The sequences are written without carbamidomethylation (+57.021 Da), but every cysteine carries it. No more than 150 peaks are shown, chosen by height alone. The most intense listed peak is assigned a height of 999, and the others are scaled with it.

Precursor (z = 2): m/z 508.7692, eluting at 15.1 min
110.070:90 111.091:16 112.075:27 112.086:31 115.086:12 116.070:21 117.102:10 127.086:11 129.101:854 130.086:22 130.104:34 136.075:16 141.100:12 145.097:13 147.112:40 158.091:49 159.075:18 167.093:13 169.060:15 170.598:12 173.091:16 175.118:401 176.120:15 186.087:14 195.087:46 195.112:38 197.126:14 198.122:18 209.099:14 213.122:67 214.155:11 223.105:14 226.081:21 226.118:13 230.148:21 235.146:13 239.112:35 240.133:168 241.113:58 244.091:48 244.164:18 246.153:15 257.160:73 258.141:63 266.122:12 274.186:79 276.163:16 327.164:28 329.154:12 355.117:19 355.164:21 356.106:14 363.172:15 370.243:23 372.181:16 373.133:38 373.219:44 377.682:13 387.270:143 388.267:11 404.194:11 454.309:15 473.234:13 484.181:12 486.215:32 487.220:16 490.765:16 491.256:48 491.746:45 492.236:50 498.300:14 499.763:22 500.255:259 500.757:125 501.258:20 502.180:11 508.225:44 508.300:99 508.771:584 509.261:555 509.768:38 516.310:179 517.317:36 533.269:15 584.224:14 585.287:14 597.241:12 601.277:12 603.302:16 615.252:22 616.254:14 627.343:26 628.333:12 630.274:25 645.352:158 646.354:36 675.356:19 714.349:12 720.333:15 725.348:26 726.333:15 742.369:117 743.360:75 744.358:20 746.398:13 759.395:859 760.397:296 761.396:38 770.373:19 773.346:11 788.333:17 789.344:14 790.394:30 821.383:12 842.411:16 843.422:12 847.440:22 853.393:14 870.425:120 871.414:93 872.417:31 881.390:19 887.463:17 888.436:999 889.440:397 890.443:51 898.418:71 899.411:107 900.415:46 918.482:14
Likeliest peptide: KENEELVR
Confidence in the match: 99%
Molecular formula: C42H73N13O16
Share of listed intensity explained: 65%
Backbone bonds with an ion: 7 of 7
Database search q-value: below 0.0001
Observed mass: 1015.524 Da
Residues whose order the peaks leave open: none
Annotated peaks: 888.436 [y7], 759.395 [y6], 508.771 [p^2], 175.118 [y1], 889.440 [y7 M+1], 760.397 [y6 M+1], 500.255 [p-NH3^2], 516.310 [y4], 240.133 [b2-H2O], 645.352 [y5], 387.270 [y3], 500.757 [p-NH3^2 M+1], 870.425 [y7-H2O], 742.369 [y6-NH3], 871.414 [y7-NH3], 274.186 [y2], 743.360 [b6], 257.160 [y2-NH3], 258.141 [b2], 241.113 [b2-NH3], 890.443 [y7 M+2], 158.091 [y1-NH3], 244.091 [int(EN)], 373.133 [int(ENE)], 761.396 [y6 M+2], 517.317 [y4 M+1], 646.354 [y5 M+1], 486.215 [int(NEEL)], 112.086 [imm(R-NH3)], 872.417 [y7-NH3 M+1], 627.343 [y5-H2O], 725.348 [b6-H2O], 630.274 [b5], 370.243 [y3-NH3], 499.763 [p-H2O^2], 355.164 [b3-NH3], 226.081 [int(EN-H2O)], 230.148 [a2], 744.358 [b6 M+1], 501.258 [p-NH3^2 M+2], 842.411 [b7], 372.181 [b3], 487.220 [int(NEEL) M+1], 176.120 [y1 M+1], 726.333 [b6-NH3], 363.172 [b6-H2O^2], 498.300 [y4-H2O], 843.422 [b7 M+1], 628.333 [y5-NH3]

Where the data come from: The protease used was trypsin. The fragmentation method was HCD, and the measurements were made on Orbitrap Exploris 480.